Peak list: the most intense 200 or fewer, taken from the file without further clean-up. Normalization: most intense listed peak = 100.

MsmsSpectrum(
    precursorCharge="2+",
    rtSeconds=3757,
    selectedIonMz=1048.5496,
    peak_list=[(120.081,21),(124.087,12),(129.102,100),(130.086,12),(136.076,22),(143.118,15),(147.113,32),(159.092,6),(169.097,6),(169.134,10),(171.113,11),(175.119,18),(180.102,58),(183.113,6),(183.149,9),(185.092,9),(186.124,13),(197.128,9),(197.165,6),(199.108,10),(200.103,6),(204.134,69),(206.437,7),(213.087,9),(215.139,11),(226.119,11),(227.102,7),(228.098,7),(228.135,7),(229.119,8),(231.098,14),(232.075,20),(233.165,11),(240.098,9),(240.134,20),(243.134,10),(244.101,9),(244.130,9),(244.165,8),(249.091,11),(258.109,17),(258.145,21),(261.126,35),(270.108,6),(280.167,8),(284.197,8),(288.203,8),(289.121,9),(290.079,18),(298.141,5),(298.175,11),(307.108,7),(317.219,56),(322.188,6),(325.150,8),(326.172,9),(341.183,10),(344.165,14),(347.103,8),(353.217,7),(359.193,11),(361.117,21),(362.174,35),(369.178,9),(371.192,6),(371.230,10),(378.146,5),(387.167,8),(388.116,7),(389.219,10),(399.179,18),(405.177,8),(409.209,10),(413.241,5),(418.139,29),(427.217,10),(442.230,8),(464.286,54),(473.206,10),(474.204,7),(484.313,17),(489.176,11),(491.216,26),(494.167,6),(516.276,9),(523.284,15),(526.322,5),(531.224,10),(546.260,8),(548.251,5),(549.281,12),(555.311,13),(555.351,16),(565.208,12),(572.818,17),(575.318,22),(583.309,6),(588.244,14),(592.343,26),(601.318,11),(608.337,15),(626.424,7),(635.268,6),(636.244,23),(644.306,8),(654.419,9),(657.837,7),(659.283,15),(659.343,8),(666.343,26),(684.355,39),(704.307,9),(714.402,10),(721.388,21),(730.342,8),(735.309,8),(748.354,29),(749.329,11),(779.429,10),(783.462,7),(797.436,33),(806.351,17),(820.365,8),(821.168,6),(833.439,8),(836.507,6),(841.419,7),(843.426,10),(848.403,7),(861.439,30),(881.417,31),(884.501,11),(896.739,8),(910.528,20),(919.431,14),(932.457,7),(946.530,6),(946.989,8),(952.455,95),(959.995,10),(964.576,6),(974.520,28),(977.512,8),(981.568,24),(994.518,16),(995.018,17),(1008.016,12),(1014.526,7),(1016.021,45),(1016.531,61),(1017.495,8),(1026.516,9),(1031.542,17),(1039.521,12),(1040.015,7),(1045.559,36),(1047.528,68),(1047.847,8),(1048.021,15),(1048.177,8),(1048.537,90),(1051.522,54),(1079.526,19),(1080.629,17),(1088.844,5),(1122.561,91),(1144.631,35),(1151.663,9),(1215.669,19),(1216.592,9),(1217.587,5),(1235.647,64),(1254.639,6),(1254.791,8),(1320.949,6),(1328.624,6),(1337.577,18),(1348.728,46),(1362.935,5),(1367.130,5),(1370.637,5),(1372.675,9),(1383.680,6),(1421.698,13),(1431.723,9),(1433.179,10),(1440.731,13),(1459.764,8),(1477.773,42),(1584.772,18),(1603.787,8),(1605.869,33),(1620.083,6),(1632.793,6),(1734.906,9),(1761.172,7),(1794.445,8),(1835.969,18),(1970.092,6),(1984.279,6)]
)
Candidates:
  IM(ox)TEKELLAVAC(cam)EQFLGK 99%
Monoisotopic mass: 2095.0693 Da
Precursor mass error: +7.3 ppm
Bonds covered: 16 of 17
Taxon: Homo sapiens
Observed mass: 2095.085 Da
Interpreted peaks: 120.081: immonium F, 129.102: y(1)-H2O+, 130.086: y(1)-NH3+, 143.118: int(AV-CO), 147.113: y(1)+, 171.113: int(AV), 186.124: y(2)-H2O+, 197.128: b(2)-CH4SO+, 204.134: y(2)+, 213.087: int(TE-H2O), 215.139: int(EL-CO), 231.098: int(TE), 232.075: int(AC(cam)), 240.098: int(EQ-H2O), 240.134: int(EK-H2O), 243.134: int(EL), 249.091: int(M(ox)T), 258.109: int(EQ), 258.145: int(EK), 261.126: b(2)+, 284.197: int(LAV), 290.079: int(C(cam)E), 298.175: b(3)-CH4SO+, 317.219: y(3)+, 341.183: int(TEK-H2O), 344.165: b(3)-H2O+, 353.217: int(KEL-H2O), 359.193: int(TEK), 361.117: int(AC(cam)E), 362.174: b(3)+, 371.230: int(KEL), 387.167: int(EQF-H2O), 389.219: int(QFL), 405.177: int(EQF), 418.139: int(C(cam)EQ), 427.217: b(4)-CH4SO+, 464.286: y(4)+, 473.206: b(4)-H2O+, 484.313: int(KELL), 489.176: int(AC(cam)EQ), 491.216: b(4)+, 523.284: b(9)++, 555.311: b(5)-CH4SO+, 565.208: int(C(cam)EQF), 572.818: b(10)++, 575.318: y(5)-NH3+, 592.343: y(5)+, 608.337: b(11)++, 684.355: b(6)-CH4SO+, 721.388: y(6)+, 730.342: b(6)-H2O+, 748.354: b(6)+, 797.436: b(7)-CH4SO+, 833.439: a(7)+, 843.426: b(7)-H2O+, 861.439: b(7)+, 881.417: y(7)+, 910.528: b(8)-CH4SO+, 946.530: a(8)+, 952.455: y(8)+, 974.520: b(8)+, 981.568: b(9)-CH4SO+, 1045.559: b(9)+, 1048.537: p++, 1051.522: y(9)+, 1080.629: b(10)-CH4SO+, 1122.561: y(10)+, 1144.631: b(10)+, 1151.663: b(11)-CH4SO+, 1215.669: b(11)+, 1235.647: y(11)+, 1348.728: y(12)+, 1440.731: b(13)-CH4SO+, 1459.764: y(13)-H2O+, 1477.773: y(13)+, 1605.869: y(14)+, 1632.793: b(14)+, 1734.906: y(15)+, 1835.969: y(16)+

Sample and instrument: The sample originates from Homo sapiens. The sample: clinical group: histologically normal; time: adult; material: natural killer cells; extract: basic reversed-phase peptide fractionation; method: basic reversed-phase fractionation, LTQ Orbitrap Elite; fraction: 27. Proteins were proteolysed with trypsin. How were the ions fragmented? By HCD.